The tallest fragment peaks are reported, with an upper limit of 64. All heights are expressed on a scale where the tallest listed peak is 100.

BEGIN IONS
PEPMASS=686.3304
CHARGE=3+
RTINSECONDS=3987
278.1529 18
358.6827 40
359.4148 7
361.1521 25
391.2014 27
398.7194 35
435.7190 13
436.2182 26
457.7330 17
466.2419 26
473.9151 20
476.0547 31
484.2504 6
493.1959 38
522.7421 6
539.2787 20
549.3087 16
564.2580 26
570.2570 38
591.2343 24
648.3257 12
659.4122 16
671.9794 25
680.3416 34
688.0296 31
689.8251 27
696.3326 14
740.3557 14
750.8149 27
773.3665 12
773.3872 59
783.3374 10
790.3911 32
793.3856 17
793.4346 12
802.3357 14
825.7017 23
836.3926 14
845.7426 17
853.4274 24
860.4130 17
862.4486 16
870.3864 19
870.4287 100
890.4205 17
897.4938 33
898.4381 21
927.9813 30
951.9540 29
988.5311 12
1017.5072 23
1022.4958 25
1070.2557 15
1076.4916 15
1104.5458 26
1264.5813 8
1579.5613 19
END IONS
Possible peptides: {"KGSYPFIC(+57.02)SFPGHVAMMK": "secure, 99%"}
Chemical formula: C94H141N23O23S3; Calculated monoisotopic mass: 2055.9733 Da; Share of listed intensity explained: 32%; Taxon: Flavobacterium johnsoniae; Precursor neutral mass: 2055.969 Da; Order not shown by the fragments: K1-Y4, P5-F6, H13-M16, M17-K18
Ion assignments: 278.1529 = y2, 358.6827 = y6++, 361.1521 = int. IC(+57.02)S, 435.7190 = y8++, 436.2182 = b4, 680.3416 = b6, 773.3872 = y7, 793.4346 = b7, 870.4287 = y8, 890.4205 = b16++, 1017.5072 = y9, 1022.4958 = b9-H2O, 1104.5458 = y10, 1264.5813 = y11

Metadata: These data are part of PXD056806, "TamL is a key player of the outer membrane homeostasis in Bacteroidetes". organism=Flavobacterium johnsoniae. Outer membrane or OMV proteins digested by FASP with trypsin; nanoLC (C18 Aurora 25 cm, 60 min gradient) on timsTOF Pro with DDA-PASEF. Experimental condition: medium: CYE medium. The protein sample was treated with trypsin for digestion. The measurements were made on timsTOF Pro.